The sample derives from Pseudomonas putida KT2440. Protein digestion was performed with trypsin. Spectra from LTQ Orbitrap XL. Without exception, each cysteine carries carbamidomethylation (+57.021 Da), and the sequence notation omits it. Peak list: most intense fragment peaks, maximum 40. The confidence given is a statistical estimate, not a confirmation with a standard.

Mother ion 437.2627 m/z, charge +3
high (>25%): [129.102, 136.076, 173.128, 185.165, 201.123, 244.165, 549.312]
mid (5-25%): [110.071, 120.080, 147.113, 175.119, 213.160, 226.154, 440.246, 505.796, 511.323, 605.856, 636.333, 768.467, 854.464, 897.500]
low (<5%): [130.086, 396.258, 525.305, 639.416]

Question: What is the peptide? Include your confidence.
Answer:
* VLSLEEKPAVPK, firm, 98%

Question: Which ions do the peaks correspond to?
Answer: y1-H2O+ 129.102, y1-NH3+ 130.086, y1+ 147.113, int(LS-CO) 173.128, a2+ 185.165, int(LS) 201.123, b2+ 213.160, y2-H2O+ 226.154, y2+ 244.165, y4-H2O+ 396.258, b8-NH3++ 440.246, y9++ 505.796, y5+ 511.323, y10++ 549.312, y11++ 605.856, y6+ 639.416, y7+ 768.467, y8+ 897.500

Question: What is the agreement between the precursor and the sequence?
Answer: By calculation the m/z is 437.2624, which means an error of +0.7 ppm.

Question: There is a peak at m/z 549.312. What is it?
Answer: The signal at m/z 549.312 is annotated y10++: the last 10 residues (SLEEKPAVPK), charge 2+.

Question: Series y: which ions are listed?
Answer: y1, y2, y5, y6, y7, y8, y9, y10 and y11.